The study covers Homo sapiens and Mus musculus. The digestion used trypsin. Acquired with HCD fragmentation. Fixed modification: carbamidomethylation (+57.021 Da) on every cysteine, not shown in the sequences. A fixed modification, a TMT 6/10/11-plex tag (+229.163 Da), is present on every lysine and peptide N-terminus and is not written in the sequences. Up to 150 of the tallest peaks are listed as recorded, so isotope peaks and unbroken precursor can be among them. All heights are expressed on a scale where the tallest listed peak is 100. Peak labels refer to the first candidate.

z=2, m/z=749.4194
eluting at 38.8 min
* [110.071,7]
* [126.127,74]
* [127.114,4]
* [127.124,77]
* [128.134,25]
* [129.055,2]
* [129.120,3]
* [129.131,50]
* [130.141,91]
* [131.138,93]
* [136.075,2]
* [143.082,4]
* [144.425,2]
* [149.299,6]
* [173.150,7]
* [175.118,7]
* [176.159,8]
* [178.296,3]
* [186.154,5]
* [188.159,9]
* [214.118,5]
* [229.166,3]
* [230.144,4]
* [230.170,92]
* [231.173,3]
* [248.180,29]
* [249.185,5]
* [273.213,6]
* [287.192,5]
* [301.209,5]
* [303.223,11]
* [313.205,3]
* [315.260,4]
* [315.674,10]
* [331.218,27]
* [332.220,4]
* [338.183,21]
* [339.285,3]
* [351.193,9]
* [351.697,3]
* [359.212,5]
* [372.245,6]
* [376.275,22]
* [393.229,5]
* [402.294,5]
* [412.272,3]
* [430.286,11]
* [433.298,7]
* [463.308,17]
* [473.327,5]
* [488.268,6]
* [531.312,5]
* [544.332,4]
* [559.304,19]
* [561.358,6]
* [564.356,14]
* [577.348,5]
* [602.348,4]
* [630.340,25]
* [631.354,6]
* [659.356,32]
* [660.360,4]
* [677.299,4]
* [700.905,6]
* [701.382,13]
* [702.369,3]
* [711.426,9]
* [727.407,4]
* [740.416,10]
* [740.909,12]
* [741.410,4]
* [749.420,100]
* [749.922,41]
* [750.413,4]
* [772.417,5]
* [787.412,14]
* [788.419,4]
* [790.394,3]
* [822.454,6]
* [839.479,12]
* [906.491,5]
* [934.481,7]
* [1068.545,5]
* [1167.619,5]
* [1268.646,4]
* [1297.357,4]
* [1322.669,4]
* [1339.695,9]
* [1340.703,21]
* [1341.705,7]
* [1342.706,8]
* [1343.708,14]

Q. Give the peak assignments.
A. 376.275 = y1 +K | 463.308 = y2 +S | 564.356 = y3 +T | 711.426 = y4 +F | 839.479 = y5 +Q | 1068.545 = y7 +ND | 1167.619 = y8 +V | 331.218 = b1 +T | 430.286 = b2 +V | 544.332 = b3 +N | 659.356 = b4 +D | 787.412 = b5 +Q | 934.481 = b6 +F | 822.454 = y5-NH3 | 412.272 = b2-H2O | 303.223 = a1 | 402.294 = a2 | 906.491 = a6 | 740.416 = precursor-H2O(2+) | 740.909 = precursor-NH3(2+) | 749.420 = precursor(2+) | 230.170 = intact tag | 126.127 = reporter | 127.124 = reporter | 128.134 = reporter | 129.131 = reporter | 130.141 = reporter | 131.138 = reporter | 231.173 = intact tag M+1 | 332.220 = b1 M+1 | 660.360 = b4 M+1 | 741.410 = precursor-NH3(2+) M+1 | 749.922 = precursor(2+) M+1 | 788.419 = b5 M+1

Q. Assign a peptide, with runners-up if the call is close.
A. TVNDQFTSK (confident, 99%)